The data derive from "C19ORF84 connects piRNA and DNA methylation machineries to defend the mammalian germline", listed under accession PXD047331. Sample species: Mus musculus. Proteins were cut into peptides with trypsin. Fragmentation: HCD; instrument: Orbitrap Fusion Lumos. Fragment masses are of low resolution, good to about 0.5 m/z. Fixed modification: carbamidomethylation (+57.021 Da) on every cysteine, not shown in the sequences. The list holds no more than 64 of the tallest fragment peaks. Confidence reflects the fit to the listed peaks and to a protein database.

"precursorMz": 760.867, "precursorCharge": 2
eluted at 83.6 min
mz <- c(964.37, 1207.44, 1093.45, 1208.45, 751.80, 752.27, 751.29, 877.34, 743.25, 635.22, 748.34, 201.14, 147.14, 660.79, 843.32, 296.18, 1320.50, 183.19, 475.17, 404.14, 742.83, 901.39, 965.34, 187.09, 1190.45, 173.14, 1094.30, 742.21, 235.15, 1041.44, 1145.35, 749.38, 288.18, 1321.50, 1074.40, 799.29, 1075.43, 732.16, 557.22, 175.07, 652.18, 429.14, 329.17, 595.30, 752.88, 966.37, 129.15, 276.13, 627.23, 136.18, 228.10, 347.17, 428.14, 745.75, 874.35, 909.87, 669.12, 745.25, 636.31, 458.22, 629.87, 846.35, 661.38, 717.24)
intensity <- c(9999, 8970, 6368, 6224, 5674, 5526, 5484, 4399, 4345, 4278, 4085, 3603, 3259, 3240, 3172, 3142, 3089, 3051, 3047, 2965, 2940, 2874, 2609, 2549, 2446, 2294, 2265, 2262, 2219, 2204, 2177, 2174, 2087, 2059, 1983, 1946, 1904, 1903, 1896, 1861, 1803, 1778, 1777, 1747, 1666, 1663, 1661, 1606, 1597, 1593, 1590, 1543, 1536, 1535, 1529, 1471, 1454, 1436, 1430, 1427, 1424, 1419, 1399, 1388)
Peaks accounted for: 147.14 y1 +K, 276.13 y2 +E, 347.17 y3 +A, 404.14 y4 +G, 475.17 y5 +A, 635.22 y6 +C, 748.34 y7 +L, 877.34 y8 +E, 964.37 y9 +S, 1093.45 y10 +E, 1207.44 y11 +N, 1320.50 y12 +L, 660.79 y12(2+), 201.14 b2 +VT, 428.14 b4 +LN, 557.22 b5 +E, 329.17 y3-18, 458.22 y5-17, 1190.45 y11-17, 296.18 b3-18, 627.23 b6-17, 173.14 a2, 751.80 precursor-18(2+), 636.31 y6+i, 749.38 y7+i, 965.34 y9+i, 1094.30 y10+i, 1208.45 y11+i, 1321.50 y12+i
Rank 1: VTLNESELCAGAEK (very high)
Monoisotopic mass: 1519.7188 Da
Bond coverage: 12 of 13
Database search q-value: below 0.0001
Protein match: Hepatocyte growth factor (Hgf, Q08048)
Neutral mass: 1519.719 Da
Order taken from the database: V1-T2